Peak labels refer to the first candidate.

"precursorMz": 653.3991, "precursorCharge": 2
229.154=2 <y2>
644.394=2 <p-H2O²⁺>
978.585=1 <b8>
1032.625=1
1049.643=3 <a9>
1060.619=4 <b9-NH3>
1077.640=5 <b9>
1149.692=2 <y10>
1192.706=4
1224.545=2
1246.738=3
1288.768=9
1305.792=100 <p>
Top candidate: RPFRKHGVVPL - fairly confident, 90%
Mass error: +0.5 ppm | Bond coverage: 3 of 10 | From protein: Large ribosomal subunit protein eL21 (RPL21, P46778) | Location: 17-27 | Protein's organism: Homo sapiens | Neutral mass: 1304.784 Da | Residues the ladder does not order: P2-V8, P10-L11

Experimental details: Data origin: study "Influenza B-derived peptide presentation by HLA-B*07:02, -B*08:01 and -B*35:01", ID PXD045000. The origin of the sample is Homo sapiens. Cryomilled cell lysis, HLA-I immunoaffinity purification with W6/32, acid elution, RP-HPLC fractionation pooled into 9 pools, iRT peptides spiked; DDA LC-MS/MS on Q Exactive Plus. Sample conditions: strain: C1R.B*07:02; material: B-lymphoblastoid cells; genotype: transfected with HLA-B*07:02; treatment: uninfected; extract: HLA class I peptides immunopurified with W6/32 antibody; fraction: pool 6. These are peptides measured without any protease digest.